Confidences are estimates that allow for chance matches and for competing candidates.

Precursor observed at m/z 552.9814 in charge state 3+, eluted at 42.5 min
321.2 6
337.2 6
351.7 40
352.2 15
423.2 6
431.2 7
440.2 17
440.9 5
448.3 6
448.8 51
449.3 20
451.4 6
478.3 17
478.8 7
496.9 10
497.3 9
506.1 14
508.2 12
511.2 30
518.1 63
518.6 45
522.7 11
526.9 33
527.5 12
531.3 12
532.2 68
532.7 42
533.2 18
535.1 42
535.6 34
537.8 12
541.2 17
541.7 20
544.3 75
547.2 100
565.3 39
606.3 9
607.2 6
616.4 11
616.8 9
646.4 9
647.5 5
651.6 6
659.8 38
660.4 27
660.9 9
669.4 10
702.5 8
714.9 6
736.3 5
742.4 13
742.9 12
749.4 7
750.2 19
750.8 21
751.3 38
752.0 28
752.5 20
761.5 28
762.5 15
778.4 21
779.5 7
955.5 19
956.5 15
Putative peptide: [TMTpro]-LVEDGHHGGK[TMTpro]
Confidence: 95%
Other possibilities: none close
Elemental formula: C60[13C]14H119N17[15N]4O21
Precursor error: -1.0 ppm
Matched intensity: 19%
Bond coverage: 6 of 9
Organism: Streptomyces formicae
Neutral mass: 1655.922 Da
Stretches of unproven order: L1-E3, G5-H6
Fragment annotation: 448.8 [y6(2+)] | 351.7 [y4(2+)] | 565.3 [y3] | 761.5 [b4] | 955.5 [b6] | 478.3 [b6(2+)] | 956.5 [b6 M+1] | 762.5 [b4 M+1] | 508.2 [y2] | 646.4 [b3] | 702.5 [y4] | 451.4 [y1]

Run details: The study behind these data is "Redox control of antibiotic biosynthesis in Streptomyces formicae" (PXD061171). Source species: Streptomyces formicae. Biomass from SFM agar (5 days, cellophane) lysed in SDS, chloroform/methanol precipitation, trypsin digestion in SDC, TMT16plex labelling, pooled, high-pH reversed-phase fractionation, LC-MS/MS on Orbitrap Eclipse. Recorded for this sample: material: whole-cell biomass; medium: SFM agar; time: 5 days growth. Enzyme used for proteolysis: trypsin. Acquisition details: instrument Orbitrap Eclipse, fragmentation CID. The fragment scans are low resolution (about ±0.5 m/z).